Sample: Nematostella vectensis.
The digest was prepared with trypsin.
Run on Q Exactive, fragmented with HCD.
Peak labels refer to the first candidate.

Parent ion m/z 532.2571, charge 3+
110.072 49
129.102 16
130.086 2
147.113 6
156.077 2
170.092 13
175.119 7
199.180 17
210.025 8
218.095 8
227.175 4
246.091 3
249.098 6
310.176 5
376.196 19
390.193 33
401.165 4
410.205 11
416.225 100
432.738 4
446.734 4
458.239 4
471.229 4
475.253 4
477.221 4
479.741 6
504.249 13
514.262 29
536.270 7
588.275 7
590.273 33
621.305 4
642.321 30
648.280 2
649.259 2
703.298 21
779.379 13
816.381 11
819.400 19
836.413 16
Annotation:
175.12,y1 +R
416.23,y4 +PGS
588.28,y6 +GD
703.30,y7 +N(+0.98)
816.38,y8 +L
477.22,y9 2+ +H
514.26,b4
642.32,b5 +Q
779.38,b6 +H
390.19,b6 2+
446.73,b7 2+ +L
504.25,b8 2+ +N(+0.98)
590.27,b10 2+ +GD
401.17,internal-LN(+0.98)GD
110.07,imm(H)
Likeliest peptide: RLEDQHLN(+0.98)GDPGSR
ID confidence: 0.99
Also possible: none in contention
PTMs: deamidation on N8
Elemental formula: C64H103N23O25
Cleavages seen: 7 of 13
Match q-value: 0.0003
From protein: Uncharacterized protein (NEMVEDRAFT_v1g232574, A7S1K8)
Location: 25-38
Species: Nematostella vectensis
Observed mass: 1593.749 Da
Order not fixed by the main ion series: R1-D4, G9-D10, P11-S13